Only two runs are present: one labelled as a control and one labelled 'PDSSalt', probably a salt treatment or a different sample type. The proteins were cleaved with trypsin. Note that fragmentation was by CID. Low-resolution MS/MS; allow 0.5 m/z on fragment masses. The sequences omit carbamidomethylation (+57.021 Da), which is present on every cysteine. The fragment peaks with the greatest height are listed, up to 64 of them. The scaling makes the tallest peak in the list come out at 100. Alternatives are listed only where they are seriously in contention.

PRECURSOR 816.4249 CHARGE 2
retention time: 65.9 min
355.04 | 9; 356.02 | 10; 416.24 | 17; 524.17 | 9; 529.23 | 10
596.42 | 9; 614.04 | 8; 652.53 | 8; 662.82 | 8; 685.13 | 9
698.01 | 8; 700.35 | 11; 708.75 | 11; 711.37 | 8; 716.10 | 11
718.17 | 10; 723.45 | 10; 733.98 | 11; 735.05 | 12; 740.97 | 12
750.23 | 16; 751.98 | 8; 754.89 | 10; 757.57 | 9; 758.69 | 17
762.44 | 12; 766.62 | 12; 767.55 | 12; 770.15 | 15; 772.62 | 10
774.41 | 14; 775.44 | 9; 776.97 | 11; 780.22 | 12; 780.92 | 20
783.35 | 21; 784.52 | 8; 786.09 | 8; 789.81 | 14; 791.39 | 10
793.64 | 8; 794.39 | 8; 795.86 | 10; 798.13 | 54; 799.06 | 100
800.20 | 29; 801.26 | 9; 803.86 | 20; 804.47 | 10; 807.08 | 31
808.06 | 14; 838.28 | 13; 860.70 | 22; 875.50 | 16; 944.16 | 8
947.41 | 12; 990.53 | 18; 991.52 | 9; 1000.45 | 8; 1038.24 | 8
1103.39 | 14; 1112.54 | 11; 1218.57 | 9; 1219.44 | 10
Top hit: VSGGIDLDTMNIIQR - almost certain
Mods: none; Formula: C68H118N20O24S; Error: +0.2 ppm; Share of listed intensity explained: 17%; Stretches of unproven order: V1-S2, G3-I5, M10-N11, I13-R15
Peak annotations: {"416.24": "y3", "529.23": "b6", "723.45": "y13++", "774.41": "y6", "775.44": "y6 isotope", "807.08": "precursor-H2O++", "875.50": "y7", "990.53": "y8", "991.52": "y8 isotope", "1103.39": "b11", "1218.57": "y10"}